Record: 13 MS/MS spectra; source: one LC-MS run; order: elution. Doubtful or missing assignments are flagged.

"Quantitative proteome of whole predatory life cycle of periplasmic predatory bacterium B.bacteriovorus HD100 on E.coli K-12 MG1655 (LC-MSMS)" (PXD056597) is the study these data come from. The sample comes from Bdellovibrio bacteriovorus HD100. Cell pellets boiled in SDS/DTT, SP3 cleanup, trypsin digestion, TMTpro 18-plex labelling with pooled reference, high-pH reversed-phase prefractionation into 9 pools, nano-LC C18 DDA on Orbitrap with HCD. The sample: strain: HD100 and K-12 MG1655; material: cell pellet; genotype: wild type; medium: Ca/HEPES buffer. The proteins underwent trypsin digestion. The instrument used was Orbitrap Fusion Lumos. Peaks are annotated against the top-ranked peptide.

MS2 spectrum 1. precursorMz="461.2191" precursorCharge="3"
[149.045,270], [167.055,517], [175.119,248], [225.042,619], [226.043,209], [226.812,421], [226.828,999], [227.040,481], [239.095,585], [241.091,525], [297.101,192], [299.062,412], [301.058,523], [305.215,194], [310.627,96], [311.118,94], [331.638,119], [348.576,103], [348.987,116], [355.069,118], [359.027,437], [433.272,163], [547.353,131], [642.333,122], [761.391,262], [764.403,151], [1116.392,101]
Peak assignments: no ion series assigned
Assignment: unknown

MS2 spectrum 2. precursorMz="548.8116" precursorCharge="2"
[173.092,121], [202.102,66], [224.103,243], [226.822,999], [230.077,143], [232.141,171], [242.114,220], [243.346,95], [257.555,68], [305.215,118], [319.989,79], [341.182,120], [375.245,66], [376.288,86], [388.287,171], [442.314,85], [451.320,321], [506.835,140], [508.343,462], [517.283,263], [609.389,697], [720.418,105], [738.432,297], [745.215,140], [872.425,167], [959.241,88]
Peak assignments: no ion series assigned
Assignment: unidentified

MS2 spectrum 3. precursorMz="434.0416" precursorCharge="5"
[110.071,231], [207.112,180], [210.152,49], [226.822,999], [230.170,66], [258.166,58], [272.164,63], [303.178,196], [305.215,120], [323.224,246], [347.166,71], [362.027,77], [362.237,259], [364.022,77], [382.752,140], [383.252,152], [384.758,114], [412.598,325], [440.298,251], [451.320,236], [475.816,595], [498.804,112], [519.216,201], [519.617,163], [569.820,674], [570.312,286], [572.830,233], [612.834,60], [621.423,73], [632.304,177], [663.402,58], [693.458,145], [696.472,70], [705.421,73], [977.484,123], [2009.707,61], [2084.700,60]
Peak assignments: no ion series assigned
Assignment: unknown

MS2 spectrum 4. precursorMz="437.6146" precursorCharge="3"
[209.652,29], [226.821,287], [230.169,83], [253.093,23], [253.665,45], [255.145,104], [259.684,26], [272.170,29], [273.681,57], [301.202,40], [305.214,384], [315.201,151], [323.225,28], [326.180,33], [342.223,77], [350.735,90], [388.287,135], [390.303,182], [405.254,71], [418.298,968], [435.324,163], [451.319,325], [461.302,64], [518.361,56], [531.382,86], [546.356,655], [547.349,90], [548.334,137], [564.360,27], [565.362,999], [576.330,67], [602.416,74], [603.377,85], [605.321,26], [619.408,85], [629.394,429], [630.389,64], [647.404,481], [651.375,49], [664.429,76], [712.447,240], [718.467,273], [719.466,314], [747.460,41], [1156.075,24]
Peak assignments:
| m/z | ion |
|---|---|
| 305.214 | cleaved tag |
| 390.303 | a1 |
| 418.298 | b1 |
| 451.319 | y1 |
| 518.361 | a2 |
| 546.356 | b2 |
| 619.408 | a3 |
| 629.394 | b3-H2O |
| 647.404 | b3 |
| 664.429 | y4 |
Assignment: (tmtpro)-IQTAAAK(tmtpro) [45%]; alternatively other [55%]

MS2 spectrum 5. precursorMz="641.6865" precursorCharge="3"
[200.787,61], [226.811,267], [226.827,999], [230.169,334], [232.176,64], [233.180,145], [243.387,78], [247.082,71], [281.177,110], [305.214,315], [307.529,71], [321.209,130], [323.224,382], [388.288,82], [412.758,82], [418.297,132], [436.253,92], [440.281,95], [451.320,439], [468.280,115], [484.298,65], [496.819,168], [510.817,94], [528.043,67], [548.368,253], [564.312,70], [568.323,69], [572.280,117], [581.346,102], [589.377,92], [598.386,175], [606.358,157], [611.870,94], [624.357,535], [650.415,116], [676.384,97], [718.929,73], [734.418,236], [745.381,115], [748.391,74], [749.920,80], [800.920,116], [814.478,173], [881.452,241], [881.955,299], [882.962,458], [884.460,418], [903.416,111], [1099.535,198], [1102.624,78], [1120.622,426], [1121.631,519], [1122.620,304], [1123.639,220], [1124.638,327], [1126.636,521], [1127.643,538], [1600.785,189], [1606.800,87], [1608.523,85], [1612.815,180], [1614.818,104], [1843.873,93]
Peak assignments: no ion series assigned
Assignment: no reliable match

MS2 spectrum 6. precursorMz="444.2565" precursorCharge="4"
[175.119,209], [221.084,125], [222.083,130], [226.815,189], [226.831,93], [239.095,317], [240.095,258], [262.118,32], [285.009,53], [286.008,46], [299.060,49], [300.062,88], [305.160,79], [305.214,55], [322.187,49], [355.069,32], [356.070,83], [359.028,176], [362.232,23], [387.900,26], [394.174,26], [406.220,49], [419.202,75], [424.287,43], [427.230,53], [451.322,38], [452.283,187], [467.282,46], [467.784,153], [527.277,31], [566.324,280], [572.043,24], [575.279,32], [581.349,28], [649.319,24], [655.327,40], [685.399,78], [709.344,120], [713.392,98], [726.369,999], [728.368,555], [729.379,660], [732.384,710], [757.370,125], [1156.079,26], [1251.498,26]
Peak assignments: no ion series assigned
Assignment: no confident match

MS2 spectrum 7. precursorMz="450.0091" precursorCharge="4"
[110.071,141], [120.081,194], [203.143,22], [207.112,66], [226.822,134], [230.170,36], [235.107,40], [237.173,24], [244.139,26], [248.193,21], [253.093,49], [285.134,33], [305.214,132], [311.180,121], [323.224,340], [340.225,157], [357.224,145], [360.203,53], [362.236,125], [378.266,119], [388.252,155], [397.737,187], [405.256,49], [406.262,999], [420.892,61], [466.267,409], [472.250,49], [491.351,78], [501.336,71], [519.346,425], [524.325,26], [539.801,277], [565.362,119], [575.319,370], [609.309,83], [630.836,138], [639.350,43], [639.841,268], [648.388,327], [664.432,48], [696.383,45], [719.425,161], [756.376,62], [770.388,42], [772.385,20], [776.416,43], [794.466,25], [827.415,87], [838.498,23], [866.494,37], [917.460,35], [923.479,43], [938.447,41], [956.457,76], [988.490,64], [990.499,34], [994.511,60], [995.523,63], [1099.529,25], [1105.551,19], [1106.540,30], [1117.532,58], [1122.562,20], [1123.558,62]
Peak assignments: no ion series assigned
Assignment: unknown

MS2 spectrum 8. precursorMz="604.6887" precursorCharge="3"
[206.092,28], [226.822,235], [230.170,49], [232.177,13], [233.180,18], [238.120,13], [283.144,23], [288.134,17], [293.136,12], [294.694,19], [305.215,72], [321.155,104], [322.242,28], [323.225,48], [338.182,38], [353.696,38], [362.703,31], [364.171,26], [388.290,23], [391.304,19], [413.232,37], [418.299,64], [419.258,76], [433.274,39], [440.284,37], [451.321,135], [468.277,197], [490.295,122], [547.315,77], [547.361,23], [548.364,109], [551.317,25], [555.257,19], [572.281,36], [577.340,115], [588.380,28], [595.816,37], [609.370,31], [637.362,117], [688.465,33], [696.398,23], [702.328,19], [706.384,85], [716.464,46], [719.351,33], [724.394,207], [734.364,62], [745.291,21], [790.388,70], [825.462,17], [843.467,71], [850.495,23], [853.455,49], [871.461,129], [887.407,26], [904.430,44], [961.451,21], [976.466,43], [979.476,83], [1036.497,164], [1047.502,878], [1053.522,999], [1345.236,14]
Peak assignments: no ion series assigned
Assignment: unidentified
Several fragments fit a peptide of similar m/z: (tmtpro)-NAFSFYR, charge 2, m/z 604.82; its peaks: y2 338.182, b2 490.295, y4 572.281, b3 637.362, y5 719.351, b4 724.394, y6 790.388, b5 871.461

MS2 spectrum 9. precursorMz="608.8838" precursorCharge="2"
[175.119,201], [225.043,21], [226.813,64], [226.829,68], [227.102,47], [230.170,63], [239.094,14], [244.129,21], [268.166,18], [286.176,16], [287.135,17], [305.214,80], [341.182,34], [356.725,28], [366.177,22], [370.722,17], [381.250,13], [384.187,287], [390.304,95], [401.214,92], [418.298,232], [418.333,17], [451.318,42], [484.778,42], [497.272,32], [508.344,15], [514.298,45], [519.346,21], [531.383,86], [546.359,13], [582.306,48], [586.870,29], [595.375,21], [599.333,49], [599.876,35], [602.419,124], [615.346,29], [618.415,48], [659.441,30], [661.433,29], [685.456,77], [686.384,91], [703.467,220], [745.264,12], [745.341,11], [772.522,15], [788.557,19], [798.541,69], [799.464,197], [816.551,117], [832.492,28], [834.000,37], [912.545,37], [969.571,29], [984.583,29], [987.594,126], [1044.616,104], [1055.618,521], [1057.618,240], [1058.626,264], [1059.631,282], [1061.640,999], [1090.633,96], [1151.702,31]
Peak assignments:
| m/z | ion |
|---|---|
| 175.119 | y1 |
| 268.166 | internal LAT-H2O |
| 286.176 | internal LAT |
| 287.135 | y2-NH3 |
| 305.214 | cleaved tag |
| 384.187 | y3-NH3 |
| 390.304 | a1 |
| 401.214 | y3 |
| 418.298 | b1 |
| 497.272 | y4-NH3 |
| 514.298 | y4 |
| 531.383 | b2 |
| 599.876 | precursor-H2O²⁺ |
| 602.419 | b3 |
| 615.346 | y5 |
| 685.456 | b4-H2O |
| 686.384 | y6 |
| 703.467 | b4 |
| 788.557 | a5 |
| 798.541 | b5-H2O |
| 799.464 | y7 |
| 816.551 | b5 |
Assignment: (tmtpro)-ILATLPER [95%]
Mods: a TMTpro tag on the N-terminus
Monoisotopic mass: 1215.7512 Da

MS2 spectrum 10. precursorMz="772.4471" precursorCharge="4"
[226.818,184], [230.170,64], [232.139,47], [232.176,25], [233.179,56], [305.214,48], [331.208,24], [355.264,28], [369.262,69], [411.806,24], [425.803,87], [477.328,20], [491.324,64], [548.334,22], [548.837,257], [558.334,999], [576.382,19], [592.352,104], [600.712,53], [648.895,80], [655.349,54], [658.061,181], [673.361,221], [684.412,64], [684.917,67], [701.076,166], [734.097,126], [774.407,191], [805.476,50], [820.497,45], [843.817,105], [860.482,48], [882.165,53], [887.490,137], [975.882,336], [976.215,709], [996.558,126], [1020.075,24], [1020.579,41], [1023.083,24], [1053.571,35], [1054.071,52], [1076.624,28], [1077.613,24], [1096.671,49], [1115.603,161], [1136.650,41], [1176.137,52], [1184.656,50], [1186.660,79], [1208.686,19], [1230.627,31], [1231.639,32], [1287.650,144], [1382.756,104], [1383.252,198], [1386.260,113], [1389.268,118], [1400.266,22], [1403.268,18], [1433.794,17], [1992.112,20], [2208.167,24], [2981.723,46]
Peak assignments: no ion series assigned
Assignment: not identified

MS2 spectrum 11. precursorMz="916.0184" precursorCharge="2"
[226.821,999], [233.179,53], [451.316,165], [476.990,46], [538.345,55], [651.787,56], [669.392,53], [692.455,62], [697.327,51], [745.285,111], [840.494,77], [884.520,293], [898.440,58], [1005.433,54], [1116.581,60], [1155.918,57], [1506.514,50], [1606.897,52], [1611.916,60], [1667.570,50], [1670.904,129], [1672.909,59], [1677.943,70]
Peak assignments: no ion series assigned
Assignment: unknown

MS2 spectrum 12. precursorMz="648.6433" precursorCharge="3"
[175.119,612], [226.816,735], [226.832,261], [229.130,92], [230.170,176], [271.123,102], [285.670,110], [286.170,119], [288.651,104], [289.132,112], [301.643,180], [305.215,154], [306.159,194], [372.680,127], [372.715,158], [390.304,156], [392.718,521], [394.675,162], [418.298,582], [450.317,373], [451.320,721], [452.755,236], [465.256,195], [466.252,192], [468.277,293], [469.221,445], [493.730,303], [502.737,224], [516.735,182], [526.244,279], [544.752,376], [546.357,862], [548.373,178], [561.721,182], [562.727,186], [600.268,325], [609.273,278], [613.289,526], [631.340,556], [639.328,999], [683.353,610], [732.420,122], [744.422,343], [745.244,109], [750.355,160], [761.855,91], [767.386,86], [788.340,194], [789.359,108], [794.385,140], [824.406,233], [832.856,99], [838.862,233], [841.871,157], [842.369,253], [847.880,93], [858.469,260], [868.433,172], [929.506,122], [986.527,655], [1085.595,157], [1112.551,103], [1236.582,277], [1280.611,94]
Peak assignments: no ion series assigned
Assignment: unknown

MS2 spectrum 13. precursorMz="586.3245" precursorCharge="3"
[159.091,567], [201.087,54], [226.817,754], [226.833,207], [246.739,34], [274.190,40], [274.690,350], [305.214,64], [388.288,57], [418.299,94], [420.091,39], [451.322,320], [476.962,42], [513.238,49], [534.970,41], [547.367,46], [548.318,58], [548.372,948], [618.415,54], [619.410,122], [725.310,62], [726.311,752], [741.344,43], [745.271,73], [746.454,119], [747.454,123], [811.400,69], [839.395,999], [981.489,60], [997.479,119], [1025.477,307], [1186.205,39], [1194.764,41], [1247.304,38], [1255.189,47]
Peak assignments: no ion series assigned
Assignment: no peptide assigned